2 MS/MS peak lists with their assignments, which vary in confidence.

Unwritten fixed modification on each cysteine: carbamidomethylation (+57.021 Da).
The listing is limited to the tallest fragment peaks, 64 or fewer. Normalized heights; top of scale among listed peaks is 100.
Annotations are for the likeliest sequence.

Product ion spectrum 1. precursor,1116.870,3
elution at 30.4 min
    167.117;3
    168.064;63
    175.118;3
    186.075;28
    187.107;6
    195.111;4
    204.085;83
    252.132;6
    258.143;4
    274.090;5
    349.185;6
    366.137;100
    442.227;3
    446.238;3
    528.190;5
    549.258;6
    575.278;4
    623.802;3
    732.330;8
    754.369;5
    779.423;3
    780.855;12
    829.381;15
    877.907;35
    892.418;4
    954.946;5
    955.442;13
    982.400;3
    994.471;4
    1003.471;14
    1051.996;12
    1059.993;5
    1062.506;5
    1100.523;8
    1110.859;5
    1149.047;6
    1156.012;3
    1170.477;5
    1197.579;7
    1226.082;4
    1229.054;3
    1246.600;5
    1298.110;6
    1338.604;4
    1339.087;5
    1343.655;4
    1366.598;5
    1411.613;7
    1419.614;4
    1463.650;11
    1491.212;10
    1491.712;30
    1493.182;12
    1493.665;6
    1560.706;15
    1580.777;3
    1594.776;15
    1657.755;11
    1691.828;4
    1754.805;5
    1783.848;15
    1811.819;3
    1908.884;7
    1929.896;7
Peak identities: -
Suggested sequence: no peptide assigned
Precursor neutral mass: 3347.588 Da

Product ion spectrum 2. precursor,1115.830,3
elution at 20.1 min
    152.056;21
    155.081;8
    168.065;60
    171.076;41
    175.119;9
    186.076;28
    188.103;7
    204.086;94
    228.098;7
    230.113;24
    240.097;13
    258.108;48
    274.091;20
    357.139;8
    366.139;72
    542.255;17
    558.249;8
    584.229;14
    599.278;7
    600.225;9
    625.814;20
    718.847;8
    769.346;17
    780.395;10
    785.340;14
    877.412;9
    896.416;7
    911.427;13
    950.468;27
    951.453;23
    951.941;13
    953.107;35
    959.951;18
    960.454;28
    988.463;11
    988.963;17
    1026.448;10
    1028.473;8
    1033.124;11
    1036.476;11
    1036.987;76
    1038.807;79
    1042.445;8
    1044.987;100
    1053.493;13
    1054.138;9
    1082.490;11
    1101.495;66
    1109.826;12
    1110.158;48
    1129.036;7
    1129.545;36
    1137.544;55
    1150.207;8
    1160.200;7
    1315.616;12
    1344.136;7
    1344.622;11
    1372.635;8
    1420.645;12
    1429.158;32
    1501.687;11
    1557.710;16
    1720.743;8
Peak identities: y1 at 175.119 | y8 at 780.395 | y10 at 950.468 | y13 2+ at 625.814 | y15 2+ at 718.847 | y19 2+ at 911.427 | y20 2+ at 959.951 | y21 2+ at 988.463 | y22 2+ at 1044.987 | y24 2+ at 1137.544 | y22-NH3 2+ at 1036.476 | y24-NH3 2+ at 1129.036 | parent-H2O 3+ at 1109.826 | parent-NH3 3+ at 1110.158 | int. P(ox)GG at 228.098 | int. P(ox)GS-H2O at 240.097 | int. P(ox)GS at 258.108 | y20 2+ M+1 at 960.454 | y21 2+ M+1 at 988.963
Suggested sequence: GMP(ox)GSP(ox)GGP(ox)GNDGKP(ox)GPP(ox)GSQGESGRP(ox)GPP(ox)GPSGPR (0.30)
Precursor neutral mass: 3344.468 Da

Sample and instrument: Protease: trypsin. Fragmentation = HCD.